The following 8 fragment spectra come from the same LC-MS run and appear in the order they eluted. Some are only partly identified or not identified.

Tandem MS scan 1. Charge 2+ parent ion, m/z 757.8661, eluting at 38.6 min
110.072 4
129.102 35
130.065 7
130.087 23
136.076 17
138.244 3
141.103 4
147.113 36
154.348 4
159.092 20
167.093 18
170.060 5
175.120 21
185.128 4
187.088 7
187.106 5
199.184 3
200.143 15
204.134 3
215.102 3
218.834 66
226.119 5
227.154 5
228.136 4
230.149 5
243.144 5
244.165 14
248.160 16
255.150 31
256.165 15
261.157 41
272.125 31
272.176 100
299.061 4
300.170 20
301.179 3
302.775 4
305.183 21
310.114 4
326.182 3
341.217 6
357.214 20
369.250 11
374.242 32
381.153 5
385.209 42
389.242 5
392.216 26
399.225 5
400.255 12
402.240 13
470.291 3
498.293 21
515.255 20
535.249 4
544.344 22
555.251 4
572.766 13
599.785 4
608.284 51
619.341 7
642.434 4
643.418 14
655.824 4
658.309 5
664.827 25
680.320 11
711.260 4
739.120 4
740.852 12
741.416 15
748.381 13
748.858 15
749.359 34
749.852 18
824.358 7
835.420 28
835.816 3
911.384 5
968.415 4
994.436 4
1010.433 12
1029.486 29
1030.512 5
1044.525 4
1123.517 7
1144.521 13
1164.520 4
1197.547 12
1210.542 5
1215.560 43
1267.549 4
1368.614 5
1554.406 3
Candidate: WIADH[Carbamidomethyl]SENLSGTK
Posterior probability: 75%
Other contenders: anything else 25%
Neutral mass: 1513.718 Da
Peaks accounted for: a2 272.176; y11^2 608.284; y11 1215.560; y1 147.113; y1-H2O 129.102; precursor-NH3^2 749.359; y9 1029.486; y8 835.420; y4 392.216; y12^2 664.827; y1-NH3 130.087; y3 305.183; W immonium 159.092; y9^2 515.255; b2 300.170; y2 248.160; precursor-H2O^2 748.858; y7 748.381; y10 1144.521; y10^2 572.766; y11-H2O 1197.547; b8 1010.433; b5 680.320; b9 1123.517; y6 619.341; b12 1368.614; y2-H2O 230.149; int(ADH[Carbamidomethyl]) 381.153; b10 1210.542; int(IA) 185.128; H immonium 110.072; y12-H2O^2 655.824; int(NL) 228.136; int(DH[Carbamidomethyl]) 310.114

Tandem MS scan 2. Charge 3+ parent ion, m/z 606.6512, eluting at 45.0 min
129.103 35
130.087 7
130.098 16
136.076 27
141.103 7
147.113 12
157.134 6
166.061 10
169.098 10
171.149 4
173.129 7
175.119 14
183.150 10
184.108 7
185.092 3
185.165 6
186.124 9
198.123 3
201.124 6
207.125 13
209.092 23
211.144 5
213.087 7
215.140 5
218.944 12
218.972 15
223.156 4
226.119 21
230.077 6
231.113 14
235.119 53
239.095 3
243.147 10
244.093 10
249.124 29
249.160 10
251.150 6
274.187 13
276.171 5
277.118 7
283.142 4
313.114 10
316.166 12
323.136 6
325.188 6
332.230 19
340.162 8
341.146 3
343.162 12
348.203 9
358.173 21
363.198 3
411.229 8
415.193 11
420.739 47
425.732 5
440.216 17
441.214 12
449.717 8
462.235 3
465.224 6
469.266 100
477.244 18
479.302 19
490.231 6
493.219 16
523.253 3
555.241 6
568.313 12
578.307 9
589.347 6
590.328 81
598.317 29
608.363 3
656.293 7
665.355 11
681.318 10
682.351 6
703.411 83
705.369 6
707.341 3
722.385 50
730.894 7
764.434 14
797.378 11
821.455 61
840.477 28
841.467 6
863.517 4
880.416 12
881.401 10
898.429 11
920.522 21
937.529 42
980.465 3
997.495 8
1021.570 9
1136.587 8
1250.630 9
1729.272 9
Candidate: NKDPLNDTVVDQFK[Carbamidomethyl]K
Posterior probability: 90%
Other contenders: n/a
Precursor error: -0.1 ppm
Bonds covered: 11 of 14
Neutral mass: 1816.932 Da
Peaks accounted for: y4-NH3 590.328; y6 821.455; y5 722.385; y1-H2O 129.103; y7 920.522; b3 358.173; b2-NH3 226.119; y2 332.230; y3 479.302; int(DPLN) 440.216; b5 568.313; y1 147.113; int(LND) 343.162; b8-H2O 880.416; b8 898.429; b7 797.378; b2 243.147; b8-NH3 881.401; y8 1021.570; y10 1250.630; y6^2 411.229; b8^2 449.717; y9 1136.587; b3-H2O 340.162; b9 997.495; y1-NH3 130.087; y12^2 730.894; int(PLN) 325.188; y4-H2O 589.347; int(VDQF) 490.231; b6 682.351; b3-NH3 341.146; b9-NH3 980.465

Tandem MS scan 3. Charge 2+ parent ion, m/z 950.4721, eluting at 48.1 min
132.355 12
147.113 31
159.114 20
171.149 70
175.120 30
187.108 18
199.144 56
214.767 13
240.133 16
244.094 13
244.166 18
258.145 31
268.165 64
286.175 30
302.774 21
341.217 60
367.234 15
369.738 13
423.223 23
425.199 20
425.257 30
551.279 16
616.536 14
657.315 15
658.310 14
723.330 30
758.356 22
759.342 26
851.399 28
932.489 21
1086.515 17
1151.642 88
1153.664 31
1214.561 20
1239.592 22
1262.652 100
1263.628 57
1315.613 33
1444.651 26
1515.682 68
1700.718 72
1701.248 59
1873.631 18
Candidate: VVSVAETQK[Carbamidomethyl]DESFFEK
Posterior probability: 60%
Other contenders: VVSVAETQKDE[Carbamidomethyl]SFFEK 10%; anything else 30%
Neutral mass: 1898.930 Da
Peaks accounted for for the leading candidate: a2 171.149; y12 1515.682; b3-H2O 268.165; b2 199.144; y10 1315.613; y1 147.113; y2-H2O 258.145; b3 286.175; y14^2 851.399; y11 1444.651; y3 423.223; y12^2 758.356; y9 1214.561; int(VS-CO) 159.114; int(VS) 187.108; y8 1086.515; y5 657.315; b4-H2O 367.234; y10^2 658.310

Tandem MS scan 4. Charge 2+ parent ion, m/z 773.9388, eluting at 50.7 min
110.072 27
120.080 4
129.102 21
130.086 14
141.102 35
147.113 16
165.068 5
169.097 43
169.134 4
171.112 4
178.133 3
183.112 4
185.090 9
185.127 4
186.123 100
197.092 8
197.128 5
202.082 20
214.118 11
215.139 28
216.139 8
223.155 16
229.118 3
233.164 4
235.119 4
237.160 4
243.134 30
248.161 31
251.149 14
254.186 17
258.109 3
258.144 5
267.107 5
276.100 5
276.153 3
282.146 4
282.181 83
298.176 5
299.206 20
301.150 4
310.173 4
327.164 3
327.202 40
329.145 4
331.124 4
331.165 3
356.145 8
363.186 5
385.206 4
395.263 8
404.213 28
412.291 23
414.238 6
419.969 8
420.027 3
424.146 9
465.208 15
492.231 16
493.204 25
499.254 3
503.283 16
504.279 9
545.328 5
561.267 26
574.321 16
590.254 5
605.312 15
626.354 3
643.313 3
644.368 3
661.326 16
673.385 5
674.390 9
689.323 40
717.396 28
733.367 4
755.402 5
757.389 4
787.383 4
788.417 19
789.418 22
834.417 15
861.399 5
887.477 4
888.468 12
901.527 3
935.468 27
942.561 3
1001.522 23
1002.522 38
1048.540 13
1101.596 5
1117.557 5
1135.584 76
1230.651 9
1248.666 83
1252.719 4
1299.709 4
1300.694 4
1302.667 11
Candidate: IK[Carbamidomethyl]ISLTTQLEDTK
Posterior probability: 75%
Other contenders: anything else 25%
Neutral mass: 1545.863 Da
Peaks accounted for: b2-NH3 282.181; y11 1248.666; y10 1135.584; y2 248.161; y12^2 717.396; y8 935.468; b3 412.291; y1-H2O 129.102; b2 299.206; y1 147.113; y4 492.231; y7 834.417; y5 605.312; y1-NH3 130.086; y9 1048.540; y11-H2O 1230.651; b3-NH3 395.263; y3 363.186; y10-H2O 1117.557; b11 1299.709; y6 733.367; b8 942.561

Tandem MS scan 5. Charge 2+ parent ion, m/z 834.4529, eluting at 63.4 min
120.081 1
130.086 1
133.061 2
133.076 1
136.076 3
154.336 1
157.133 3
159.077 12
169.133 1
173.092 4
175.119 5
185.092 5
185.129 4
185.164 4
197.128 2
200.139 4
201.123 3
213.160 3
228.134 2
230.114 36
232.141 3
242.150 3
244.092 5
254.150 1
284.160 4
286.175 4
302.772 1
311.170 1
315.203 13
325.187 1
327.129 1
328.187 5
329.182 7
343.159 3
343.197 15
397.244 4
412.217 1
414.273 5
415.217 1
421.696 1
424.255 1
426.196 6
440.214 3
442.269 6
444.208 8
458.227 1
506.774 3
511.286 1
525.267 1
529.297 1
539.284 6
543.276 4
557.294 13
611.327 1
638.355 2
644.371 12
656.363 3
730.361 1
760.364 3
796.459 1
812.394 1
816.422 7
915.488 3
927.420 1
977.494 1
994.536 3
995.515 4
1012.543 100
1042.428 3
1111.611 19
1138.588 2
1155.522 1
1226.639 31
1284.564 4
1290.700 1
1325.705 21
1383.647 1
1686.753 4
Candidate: TGAIVDVPVGDE[Carbamidomethyl]LLGR
Posterior probability: 70%
Other contenders: anything else 30%
Neutral mass: 1666.891 Da
Peaks accounted for: y9 1012.543; b3 230.114; y11 1226.639; y12 1325.705; y10 1111.611; b4 343.197; a4 315.203; b6 557.294; b2 159.077; y5 644.371; y7 816.422; b5 442.269; b6-H2O 539.284; int(IVD) 328.187; a5 414.273; y1 175.119; y9-NH3 995.515; int(AI) 185.129; int(IV-CO) 185.164; int(AI-CO) 157.133; y2 232.141; int(GAI) 242.150; b7 656.363; y8 915.488; y9-H2O 994.536; y9^2 506.774; int(IV) 213.160; b7-H2O 638.355; int(VP) 197.128; b4-H2O 325.187; b5-H2O 424.255; int(VP-CO) 169.133; int(PVG) 254.150; a6 529.297

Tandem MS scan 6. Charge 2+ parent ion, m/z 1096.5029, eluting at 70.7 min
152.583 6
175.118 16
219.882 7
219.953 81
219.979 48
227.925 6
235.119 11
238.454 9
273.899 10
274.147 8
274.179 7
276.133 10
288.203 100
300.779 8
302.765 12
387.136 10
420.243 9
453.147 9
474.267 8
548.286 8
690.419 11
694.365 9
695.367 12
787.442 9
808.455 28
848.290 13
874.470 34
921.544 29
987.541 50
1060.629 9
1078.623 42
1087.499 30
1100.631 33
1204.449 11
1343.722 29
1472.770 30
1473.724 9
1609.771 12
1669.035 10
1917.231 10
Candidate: C[Carbamidomethyl]YEEHENEIISALEADLR picked at isotope +1
Posterior probability: 99%
Other contenders: n/a
Bonds covered: 10 of 17
Neutral mass: 2190.991 Da (M+1 peak)
Peaks accounted for: y2 288.203; y9 987.541; y8 874.470; y10 1100.631; y13 1472.770; precursor-NH3^2 1087.499; y12 1343.722; y1 175.118; b6 848.290; b9 1204.449; b3 453.147; y7 787.442; y4 474.267

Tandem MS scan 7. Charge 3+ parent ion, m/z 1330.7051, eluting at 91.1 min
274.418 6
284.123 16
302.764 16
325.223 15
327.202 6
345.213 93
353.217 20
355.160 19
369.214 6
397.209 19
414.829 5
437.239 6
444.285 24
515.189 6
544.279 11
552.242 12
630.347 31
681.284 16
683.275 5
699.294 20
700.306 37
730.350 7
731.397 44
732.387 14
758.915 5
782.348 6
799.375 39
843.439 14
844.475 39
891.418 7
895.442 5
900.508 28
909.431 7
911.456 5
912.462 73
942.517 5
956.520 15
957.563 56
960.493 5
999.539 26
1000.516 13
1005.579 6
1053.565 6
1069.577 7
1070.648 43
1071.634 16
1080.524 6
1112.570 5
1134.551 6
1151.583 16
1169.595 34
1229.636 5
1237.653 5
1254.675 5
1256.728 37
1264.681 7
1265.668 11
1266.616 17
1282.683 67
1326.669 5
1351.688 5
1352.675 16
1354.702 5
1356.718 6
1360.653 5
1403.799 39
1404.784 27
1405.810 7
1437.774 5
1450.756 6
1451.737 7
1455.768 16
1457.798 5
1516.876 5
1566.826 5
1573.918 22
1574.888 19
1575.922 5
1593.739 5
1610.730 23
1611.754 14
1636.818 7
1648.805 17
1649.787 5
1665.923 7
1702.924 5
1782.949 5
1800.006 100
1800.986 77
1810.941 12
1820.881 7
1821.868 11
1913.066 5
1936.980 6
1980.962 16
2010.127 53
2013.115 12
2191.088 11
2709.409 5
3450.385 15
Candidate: GLSIPEC[Carbamidomethyl]QK[Carbamidomethyl]VLPAADGGTEPLPEGLFWLLLTGEVPTK
Posterior probability: 65%
Other contenders: GLSIPE[Carbamidomethyl]C[Carbamidomethyl]QKVLPAADGGTEPLPEGLFWLLLTGEVPTK 10%; anything else 25%
Neutral mass: 3989.093 Da
Peaks accounted for for the leading candidate: y16 1800.006; y3 345.213; b11 1282.683; y9 957.563; y18 2010.127; y7 731.397; y10 1070.648; int(PEC[Carbamidomethyl]QK[Carbamidomethyl]V) 799.375; y8 844.475; y12 1403.799; y11 1256.728; int(PEC[Carbamidomethyl]QK[Carbamidomethyl]) 700.306; b10 1169.595; y6 630.347; y16^2 900.508; y4 444.285; y14 1573.918; b4-H2O 353.217; int(PAAD) 355.160; int(LPEG) 397.209; int(PEG) 284.123; b19 1980.962; b10-H2O 1151.583; b11-NH3 1265.668; int(PEGLF) 544.279; b21 2191.088; b15 1636.818; b27-H2O^2 1451.737; b11-H2O 1264.681; y18^2 1005.579; b13 1450.756; int(PEC[Carbamidomethyl]Q) 515.189; int(EPLP) 437.239; y3-H2O 327.202; y15 1702.924; y13 1516.876; y16-NH3 1782.949; y26^2 1354.702; y17 1913.066

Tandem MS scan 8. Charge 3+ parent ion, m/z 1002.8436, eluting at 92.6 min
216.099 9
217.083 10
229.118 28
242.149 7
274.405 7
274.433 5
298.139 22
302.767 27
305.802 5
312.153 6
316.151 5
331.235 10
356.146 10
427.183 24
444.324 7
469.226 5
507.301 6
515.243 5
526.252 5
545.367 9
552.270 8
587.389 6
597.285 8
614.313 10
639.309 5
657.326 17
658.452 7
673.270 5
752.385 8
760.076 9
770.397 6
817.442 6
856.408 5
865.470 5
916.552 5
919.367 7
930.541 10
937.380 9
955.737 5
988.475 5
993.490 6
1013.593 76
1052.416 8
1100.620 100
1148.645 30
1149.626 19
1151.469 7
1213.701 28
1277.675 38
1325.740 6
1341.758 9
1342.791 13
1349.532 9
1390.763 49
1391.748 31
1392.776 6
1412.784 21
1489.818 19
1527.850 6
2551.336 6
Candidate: DLSEYDDVDVESLLAQLSPEEITILAK picked at isotope +1
Posterior probability: 99%
Other contenders: n/a
Bonds covered: 15 of 26
Neutral mass: 3005.509 Da (M+1 peak)
Peaks accounted for: y10 1100.620; y9 1013.593; b2 229.118; y11 1213.701; b4-H2O 427.183; b3-H2O 298.139; y13 1412.784; int(SE) 217.083; int(PEE) 356.146; y3 331.235; b12-H2O 1349.532; y5 545.367; b8 937.380; y12 1341.758; b9 1052.416; y6 658.452; y4 444.324; b8-H2O 919.367; int(QL) 242.149; b10 1151.469; y9^2 507.301; b3 316.151; y8 916.552

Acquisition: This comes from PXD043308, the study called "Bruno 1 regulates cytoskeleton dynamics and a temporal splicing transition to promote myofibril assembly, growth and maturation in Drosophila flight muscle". The material is from Drosophila melanogaster. Sample details: material: flight muscle. enzyme=trypsin. Data were collected with HCD fragmentation on Q Exactive HF.